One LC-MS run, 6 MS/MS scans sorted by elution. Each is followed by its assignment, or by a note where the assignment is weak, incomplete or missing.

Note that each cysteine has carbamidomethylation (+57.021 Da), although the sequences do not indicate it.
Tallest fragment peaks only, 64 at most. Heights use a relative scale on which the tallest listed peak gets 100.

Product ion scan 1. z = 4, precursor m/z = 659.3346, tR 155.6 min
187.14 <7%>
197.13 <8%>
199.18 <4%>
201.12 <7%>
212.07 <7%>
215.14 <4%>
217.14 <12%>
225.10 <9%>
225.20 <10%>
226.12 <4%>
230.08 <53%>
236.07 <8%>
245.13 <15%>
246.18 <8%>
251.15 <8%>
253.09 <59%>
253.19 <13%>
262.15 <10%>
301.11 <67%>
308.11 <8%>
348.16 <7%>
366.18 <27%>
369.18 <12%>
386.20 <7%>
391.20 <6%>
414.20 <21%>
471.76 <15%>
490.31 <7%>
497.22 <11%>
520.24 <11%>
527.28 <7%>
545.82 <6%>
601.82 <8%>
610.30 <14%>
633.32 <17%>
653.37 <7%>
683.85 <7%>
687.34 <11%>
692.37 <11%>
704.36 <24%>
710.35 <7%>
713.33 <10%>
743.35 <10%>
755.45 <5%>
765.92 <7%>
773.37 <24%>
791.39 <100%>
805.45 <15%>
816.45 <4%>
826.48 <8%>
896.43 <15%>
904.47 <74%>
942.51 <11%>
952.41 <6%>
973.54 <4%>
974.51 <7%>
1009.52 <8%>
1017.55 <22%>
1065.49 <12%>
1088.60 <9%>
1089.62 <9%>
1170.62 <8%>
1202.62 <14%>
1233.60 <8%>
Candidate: (+43.01)-TDIQGFLKNEKDNALLSAIEESR [high]
Order not shown by the fragments: T1-D12, S22-R23
Annotation: y7 791.39, y8 904.47, int(DNA) 301.11, y7-H2O 773.37, y6 704.36, y9 1017.55, int(DIQG) 414.20, y5 633.32, y11 1202.62, y4 520.24, y6-NH3 687.34, y2 262.15, y10 1088.60, y11(2+) 601.82, y3 391.20

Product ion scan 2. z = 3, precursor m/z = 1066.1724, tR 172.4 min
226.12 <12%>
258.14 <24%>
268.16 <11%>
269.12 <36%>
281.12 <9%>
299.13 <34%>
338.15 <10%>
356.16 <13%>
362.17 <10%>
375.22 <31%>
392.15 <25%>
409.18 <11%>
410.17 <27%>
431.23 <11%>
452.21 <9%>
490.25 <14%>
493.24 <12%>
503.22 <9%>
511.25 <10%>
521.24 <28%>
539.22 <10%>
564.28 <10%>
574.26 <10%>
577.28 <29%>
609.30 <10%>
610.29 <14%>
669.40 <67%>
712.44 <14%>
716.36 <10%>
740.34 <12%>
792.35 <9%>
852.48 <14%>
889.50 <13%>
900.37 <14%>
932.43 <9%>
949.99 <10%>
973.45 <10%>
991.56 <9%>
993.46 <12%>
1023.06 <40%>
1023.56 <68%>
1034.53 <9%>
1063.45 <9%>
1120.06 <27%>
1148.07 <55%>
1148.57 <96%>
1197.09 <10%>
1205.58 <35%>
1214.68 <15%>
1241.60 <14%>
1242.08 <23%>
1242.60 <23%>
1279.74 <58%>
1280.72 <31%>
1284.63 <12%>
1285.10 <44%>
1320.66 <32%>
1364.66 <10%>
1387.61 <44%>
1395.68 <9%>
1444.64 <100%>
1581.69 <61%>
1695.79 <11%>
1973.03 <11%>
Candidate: LGPNSCSAN(+0.98)GPGLYLIHGPNLYCYSDVEK [moderate]; LGPNSCSANGPGLYLIHGPNLYCYSDVEK isolated at M+1 [very low]
The extra dalton could be deamidation or an isotope peak.
Annotation, assuming the first: y12 1444.64, y20(2+) iso1 1148.57, y13 1581.69, y20(2+) 1148.07, y11 1387.61, int(GPN) 269.12, y21(2+) 1205.58, int(PNS) 299.13, y3 375.22, y5 577.28, y2-H2O 258.14, y7 900.37, y4 490.25, int(GPNS) 356.16, y6 740.34, y23(2+) 1284.63, int(PGLY) 431.23, b3 268.16, y6-NH3(2+) 362.17, y8 1063.45, b5-NH3 452.21, int(PNS-H2O) 281.12

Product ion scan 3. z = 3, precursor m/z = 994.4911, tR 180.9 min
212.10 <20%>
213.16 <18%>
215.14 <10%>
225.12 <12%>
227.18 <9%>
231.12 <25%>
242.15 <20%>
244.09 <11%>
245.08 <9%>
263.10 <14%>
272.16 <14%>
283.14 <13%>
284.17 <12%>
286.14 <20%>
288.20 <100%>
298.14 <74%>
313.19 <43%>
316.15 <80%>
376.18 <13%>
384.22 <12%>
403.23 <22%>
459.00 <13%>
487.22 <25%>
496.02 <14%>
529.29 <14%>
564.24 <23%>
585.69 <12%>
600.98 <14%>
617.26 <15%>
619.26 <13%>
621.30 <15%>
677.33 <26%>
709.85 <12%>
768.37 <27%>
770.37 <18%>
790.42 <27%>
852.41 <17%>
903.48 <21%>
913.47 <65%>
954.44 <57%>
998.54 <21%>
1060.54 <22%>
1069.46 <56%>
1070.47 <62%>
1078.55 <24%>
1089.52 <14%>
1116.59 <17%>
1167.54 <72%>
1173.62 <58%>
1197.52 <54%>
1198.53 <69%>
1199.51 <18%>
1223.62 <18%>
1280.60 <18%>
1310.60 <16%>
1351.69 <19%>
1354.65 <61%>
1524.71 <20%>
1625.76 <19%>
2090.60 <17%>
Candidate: (+43.01)-LTLGGQKCSVIRDSLLQDGEFSMDLR [high]
Order not shown by the fragments: L1-R12, D13-L15, G19-E20, S22-M23, L25-R26
Annotation: y2 288.20, int(DSL) 316.15, int(DSL-H2O) 298.14, y10 iso1 1198.53, y9 iso1 1070.47, y8 954.44, y9 1069.46, y10 1197.52, y6 768.37, y3 403.23, y14 1625.76, y11 1310.60, y5 621.30, int(TLG) 272.16

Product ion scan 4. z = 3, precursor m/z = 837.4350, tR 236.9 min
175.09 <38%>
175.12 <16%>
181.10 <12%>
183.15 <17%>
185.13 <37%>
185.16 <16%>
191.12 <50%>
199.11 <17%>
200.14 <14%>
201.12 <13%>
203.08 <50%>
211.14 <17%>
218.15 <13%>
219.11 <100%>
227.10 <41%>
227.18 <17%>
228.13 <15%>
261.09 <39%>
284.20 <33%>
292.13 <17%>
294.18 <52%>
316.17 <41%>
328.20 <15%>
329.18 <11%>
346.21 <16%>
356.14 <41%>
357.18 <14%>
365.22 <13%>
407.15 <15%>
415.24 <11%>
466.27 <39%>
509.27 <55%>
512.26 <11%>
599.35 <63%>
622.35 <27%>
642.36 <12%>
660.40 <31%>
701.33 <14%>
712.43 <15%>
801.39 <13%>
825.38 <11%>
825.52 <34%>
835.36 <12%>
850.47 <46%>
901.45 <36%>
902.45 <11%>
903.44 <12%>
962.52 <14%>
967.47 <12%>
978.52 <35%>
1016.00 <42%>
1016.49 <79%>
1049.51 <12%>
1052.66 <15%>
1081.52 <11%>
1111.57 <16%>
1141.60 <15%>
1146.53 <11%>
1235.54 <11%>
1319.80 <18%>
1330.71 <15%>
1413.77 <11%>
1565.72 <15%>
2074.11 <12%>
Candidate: AMLVNLEEPLASTYQDILYQAK [very high]
Order not shown by the fragments: A1-M2, N5-L6, E7-T13, D16-I17, A21-K22
Annotation: y4 509.27, b2 203.08, y7 850.47, int(EEP) 356.14, b3 316.17, a2 175.09, y8 978.52, y5 622.35, y3 346.21, int(YQD) 407.15, y3-H2O 328.20, y9 1141.60, int(NLE) 357.18, y2-H2O 200.14, y2-NH3 201.12, y2 218.15, b6 642.36, b4 415.24, y3-NH3 329.18, b5-NH3 512.26

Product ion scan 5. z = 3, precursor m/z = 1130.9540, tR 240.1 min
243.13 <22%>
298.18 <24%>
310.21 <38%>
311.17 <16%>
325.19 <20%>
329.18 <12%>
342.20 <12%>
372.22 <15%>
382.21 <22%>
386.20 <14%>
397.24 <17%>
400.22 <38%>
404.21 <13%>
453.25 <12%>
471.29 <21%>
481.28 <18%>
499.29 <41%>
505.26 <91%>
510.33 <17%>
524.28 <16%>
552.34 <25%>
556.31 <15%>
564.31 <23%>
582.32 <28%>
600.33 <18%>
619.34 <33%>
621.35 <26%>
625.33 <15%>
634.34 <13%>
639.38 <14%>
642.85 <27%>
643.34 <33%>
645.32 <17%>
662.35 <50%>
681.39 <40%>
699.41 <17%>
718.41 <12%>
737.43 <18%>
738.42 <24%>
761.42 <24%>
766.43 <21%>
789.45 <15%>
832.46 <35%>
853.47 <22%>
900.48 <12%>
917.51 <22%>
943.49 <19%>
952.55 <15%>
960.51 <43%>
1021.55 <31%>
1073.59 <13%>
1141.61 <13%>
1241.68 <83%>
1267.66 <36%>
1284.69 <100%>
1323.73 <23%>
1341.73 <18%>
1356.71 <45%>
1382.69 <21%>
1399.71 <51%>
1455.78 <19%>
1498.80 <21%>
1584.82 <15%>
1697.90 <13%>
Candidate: GGITAVTVNQSLLSPLVLEVDPNIQAVR(+0.98)TQEK [very high]
Order not shown by the fragments: G1-T4, N9-L12, L13-S14, P15-E19, P22-N23, Q30-K32
Annotation: y11 1284.69, y4 505.26, y12 1399.71, y5 662.35, y8 960.51, b6 499.29, b8-H2O 681.39, int(PLV) 310.21, b5 400.22, y11-NH3 1267.66, y7 832.46, y11(2+) iso1 643.34, b7-H2O 582.32, y11(2+) 642.85, int(PLVLE) 552.34, int(LSP) 298.18, y6 761.42, b14-H2O 1323.73, int(LE) 243.13, b5-H2O 382.21, y12-NH3 1382.69, y13 1498.80, a6 471.29, int(PNI) 325.19, y8-NH3 943.49, b14 1341.73, b7 600.33, b6-H2O 481.28, int(SPLV) 397.24, y5-NH3 645.32, b8 699.41, b4-H2O 311.17, int(PNIQA) 524.28, a5 372.22, y3-H2O 386.20, b12 1141.61, y3 404.21, y11-NH3(2+) 634.34, y9 1073.59, int(PNIQ) 453.25, int(VLE) 342.20, b4 329.18

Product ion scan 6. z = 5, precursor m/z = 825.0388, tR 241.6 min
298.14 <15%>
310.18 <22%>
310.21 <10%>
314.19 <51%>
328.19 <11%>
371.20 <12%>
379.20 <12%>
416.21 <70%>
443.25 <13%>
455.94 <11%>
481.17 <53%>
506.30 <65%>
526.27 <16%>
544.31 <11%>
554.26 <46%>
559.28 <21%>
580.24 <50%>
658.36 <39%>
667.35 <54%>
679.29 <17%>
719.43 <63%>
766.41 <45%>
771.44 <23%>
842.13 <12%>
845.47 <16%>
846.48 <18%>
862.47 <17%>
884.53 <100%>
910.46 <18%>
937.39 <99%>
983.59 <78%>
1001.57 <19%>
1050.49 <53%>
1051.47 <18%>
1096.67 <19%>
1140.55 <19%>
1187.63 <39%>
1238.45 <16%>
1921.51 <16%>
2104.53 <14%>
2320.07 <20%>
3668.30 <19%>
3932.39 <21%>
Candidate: (+42.01)-QSFVYKKDGNFLKLPDTDCRQTPPFLVLLVTSSHK [low]
Annotation: y8 884.53, y9 983.59, y13(2+) 719.43, y6 658.36, y7 771.44, y5 559.28, y10 1096.67, y3 371.20

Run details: The analysed material came from Homo sapiens. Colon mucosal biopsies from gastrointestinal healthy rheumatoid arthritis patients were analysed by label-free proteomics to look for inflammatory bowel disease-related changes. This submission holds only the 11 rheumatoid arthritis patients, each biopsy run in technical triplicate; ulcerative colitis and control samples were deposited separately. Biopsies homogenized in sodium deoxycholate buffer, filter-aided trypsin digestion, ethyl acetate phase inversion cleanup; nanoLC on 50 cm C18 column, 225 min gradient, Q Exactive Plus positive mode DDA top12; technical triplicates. Sample conditions: material: colon mucosa biopsy; clinical group: rheumatoid arthritis, gastrointestinal healthy; method: label-free LC-MS/MS, Q Exactive Plus, positive DDA. Fragment ions were generated by HCD.